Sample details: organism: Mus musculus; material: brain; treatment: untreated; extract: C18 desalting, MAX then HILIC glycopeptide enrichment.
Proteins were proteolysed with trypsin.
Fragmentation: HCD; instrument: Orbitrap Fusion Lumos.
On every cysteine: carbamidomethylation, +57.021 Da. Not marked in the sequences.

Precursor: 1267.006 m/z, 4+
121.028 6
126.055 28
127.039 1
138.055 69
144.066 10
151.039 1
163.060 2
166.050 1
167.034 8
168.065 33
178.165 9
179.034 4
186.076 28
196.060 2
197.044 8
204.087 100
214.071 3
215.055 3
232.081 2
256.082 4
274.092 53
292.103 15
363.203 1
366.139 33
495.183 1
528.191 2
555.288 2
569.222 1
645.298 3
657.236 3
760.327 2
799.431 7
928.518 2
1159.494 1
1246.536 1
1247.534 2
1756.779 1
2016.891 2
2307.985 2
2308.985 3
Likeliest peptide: unassigned